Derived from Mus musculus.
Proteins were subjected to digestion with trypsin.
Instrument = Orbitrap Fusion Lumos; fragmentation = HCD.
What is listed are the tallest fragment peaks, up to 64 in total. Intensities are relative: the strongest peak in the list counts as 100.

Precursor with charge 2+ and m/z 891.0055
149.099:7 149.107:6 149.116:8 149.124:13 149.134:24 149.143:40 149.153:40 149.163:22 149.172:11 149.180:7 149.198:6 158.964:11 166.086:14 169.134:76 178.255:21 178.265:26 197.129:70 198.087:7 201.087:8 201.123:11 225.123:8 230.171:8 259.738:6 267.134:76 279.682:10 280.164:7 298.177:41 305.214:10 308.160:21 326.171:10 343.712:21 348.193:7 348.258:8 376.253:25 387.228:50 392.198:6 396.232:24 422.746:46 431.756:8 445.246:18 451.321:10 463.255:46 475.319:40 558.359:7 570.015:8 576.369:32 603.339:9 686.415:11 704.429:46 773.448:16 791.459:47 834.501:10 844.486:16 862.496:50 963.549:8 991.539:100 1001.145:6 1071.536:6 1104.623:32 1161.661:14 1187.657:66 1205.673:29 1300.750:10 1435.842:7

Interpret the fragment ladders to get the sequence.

The precursor's neutral mass is 1779.996 Da, given m/z 891.0055 and charge 2+.

y series, C-terminal residue first, counted from water plus a proton (19.018):
y1 166.086: +147.068 = F
y2 267.134: +101.048 = T
y4 463.255: +196.121 = a gap that may be P + V (this step gives no order)
What remains between the final y ion and the whole peptide (MH+)? 1317.75 = a gap that this step does not resolve

b-ion ladder, read starting at the N-terminus, from a single proton (1.007):
b1 376.253: +375.246 = A with the terminal +304.21
b2 475.319: +99.066 = V
b3 576.369: +101.050 = T
b4 704.429: +128.060 = Q
b5 791.459: +87.030 = S
b6 862.496: +71.037 = A
b7 991.539: +129.043 = E
b8 1104.623: +113.084 = L/I
b9 1205.673: +101.050 = T

b 1205.673 plus y 463.255 differs from the neutral mass plus two protons by 113.08 = L/I

So far the sequence reads (tmtpro)-AVTQSAELTL{196.121}TF, with masses in place of the unread parts. I and L are not distinguished.

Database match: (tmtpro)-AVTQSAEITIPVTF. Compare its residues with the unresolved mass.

The gap of 196.121 is PV, calculated 196.121.
Total: 1779.994 Da calculated, 1779.996 Da from the precursor.

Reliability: 0.99
Fragment ions:
m/z 166.086: y1+
m/z 267.134: y2+
m/z 463.255: y4+
m/z 376.253: b1+
m/z 475.319: b2+
m/z 576.369: b3+
m/z 704.429: b4+
m/z 791.459: b5+
m/z 862.496: b6+
m/z 991.539: b7+
m/z 1104.623: b8+
m/z 1205.673: b9+
m/z 348.193: y3-H2O+
m/z 445.246: y4-H2O+
m/z 558.359: b3-H2O+
m/z 686.415: b4-H2O+
m/z 773.448: b5-H2O+
m/z 844.486: b6-H2O+
m/z 1187.657: b9-H2O+
m/z 1300.750: b10-H2O+
m/z 348.258: a1+
m/z 834.501: a6+
m/z 963.549: a7+
m/z 169.134: PV-CO internal
m/z 197.129: PV internal
m/z 201.087: AE internal
m/z 201.123: VT internal
m/z 280.164: PVT-H2O internal
m/z 298.177: PVT internal
m/z 305.214: cleaved tag